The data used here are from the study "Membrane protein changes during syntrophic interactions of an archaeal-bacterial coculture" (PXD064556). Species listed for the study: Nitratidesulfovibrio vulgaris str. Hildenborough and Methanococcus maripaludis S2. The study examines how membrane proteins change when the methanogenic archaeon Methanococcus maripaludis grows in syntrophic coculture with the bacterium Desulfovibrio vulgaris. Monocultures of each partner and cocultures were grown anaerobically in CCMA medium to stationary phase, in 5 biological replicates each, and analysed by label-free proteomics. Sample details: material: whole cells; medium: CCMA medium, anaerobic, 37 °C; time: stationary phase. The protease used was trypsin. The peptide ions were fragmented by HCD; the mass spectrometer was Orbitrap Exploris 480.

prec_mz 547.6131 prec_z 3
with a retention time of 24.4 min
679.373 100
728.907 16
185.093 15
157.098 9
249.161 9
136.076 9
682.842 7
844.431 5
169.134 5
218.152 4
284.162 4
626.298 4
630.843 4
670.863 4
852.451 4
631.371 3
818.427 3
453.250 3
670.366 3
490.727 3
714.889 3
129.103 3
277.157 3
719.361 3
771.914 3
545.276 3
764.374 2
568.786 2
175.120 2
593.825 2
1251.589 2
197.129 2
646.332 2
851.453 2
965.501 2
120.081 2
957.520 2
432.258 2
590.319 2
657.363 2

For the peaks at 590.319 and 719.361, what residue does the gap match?
Gap 129.042: glutamate (E), residue mass 129.043.

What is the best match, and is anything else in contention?
IYLDGNFVEKEDAK
Est. probability: 0.99

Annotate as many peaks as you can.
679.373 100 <none>
728.907 16 <none>
185.093 15 <none>
157.098 9 <none>
249.161 9 <a2>
136.076 9 <immonium Y>
682.842 7 <y12++>
844.431 5 <none>
169.134 5 <none>
218.152 4 <y2>
284.162 4 <none>
626.298 4 <y11++>
630.843 4 <none>
670.863 4 <none>
852.451 4 <none>
631.371 3 <none>
818.427 3 <y7>
453.250 3 <none>
670.366 3 <none>
490.727 3 <none>
714.889 3 <none>
129.103 3 <y1-H2O>
277.157 3 <b2>
719.361 3 <y6>
771.914 3 <none>
545.276 3 <none>
764.374 2 <y13++>
568.786 2 <y10++>
175.120 2 <none>
593.825 2 <none>
1251.589 2 <y11>
197.129 2 <none>
646.332 2 <none>
851.453 2 <none>
965.501 2 <y8>
120.081 2 <immonium F>
957.520 2 <none>
432.258 2 <none>
590.319 2 <y5>
657.363 2 <none>

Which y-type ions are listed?
y2, y5, y6, y7, y8, y10, y11, y12 and y13.

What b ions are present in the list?
b2.